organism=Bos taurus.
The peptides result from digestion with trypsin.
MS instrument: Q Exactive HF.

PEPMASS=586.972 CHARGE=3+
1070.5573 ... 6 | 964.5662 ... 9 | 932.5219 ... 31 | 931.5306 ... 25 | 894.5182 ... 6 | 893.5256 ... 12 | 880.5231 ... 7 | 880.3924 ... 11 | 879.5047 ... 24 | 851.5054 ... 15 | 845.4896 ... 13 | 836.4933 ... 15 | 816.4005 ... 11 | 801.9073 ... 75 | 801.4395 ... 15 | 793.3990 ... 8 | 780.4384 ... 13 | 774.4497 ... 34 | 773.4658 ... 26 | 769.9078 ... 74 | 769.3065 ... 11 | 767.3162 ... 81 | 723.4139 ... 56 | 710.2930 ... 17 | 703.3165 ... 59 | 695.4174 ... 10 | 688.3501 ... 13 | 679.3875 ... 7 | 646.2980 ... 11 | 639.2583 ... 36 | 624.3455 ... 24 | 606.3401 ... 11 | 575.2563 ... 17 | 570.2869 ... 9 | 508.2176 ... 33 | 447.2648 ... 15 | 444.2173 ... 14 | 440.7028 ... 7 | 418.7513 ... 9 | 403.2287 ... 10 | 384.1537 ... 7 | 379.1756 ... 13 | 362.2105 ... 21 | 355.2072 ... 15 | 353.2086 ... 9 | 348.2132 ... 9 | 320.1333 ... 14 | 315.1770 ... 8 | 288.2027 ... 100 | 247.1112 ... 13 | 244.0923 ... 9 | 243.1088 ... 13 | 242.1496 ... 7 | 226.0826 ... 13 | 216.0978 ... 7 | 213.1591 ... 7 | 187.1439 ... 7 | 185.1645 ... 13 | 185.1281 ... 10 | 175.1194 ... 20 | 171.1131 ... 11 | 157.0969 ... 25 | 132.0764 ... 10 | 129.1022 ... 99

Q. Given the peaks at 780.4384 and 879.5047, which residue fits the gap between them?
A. Measured gap 99.0663 versus residue mass 99.0684: a match to valine (V).

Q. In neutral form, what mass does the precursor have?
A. First m/z − 1.00728, then × 3: 1757.894 Da.

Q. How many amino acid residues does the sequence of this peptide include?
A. 17 residues in total.

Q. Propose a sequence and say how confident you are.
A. GVPTRPATVLGAMEM(+15.99)GR
How sure: 99%

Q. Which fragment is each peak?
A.
129.1022: a2
157.0969: b2
175.1194: y1
242.1496: int(LGA)
315.1770: y3-CH4SO
320.1333: y5++
355.2072: int(PTR)
379.1756: y3
440.7028: y8++
444.2173: y4-CH4SO
508.2176: y4
575.2563: y5-CH4SO
624.3455: int(PTRPAT)
639.2583: y5
646.2980: y6-CH4SO
679.3875: b7
703.3165: y7-CH4SO
710.2930: y6
767.3162: y7
769.9078: y15-CH4SO++
780.4384: b8
793.3990: y15-NH3++
801.9073: y15++
816.4005: y8-CH4SO
851.5054: a9
879.5047: b9
880.3924: y8

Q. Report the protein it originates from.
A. NADP-dependent oxidoreductase domain-containing protein (LOC788425, A0A3Q1MMT0), residues 10 to 26 (shared; other genes: 1).

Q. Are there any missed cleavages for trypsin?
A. There are none.

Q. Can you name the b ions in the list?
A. b2, b7, b8 and b9.

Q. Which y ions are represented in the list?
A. y1, y3, y4, y5, y6, y7, y8 and y15.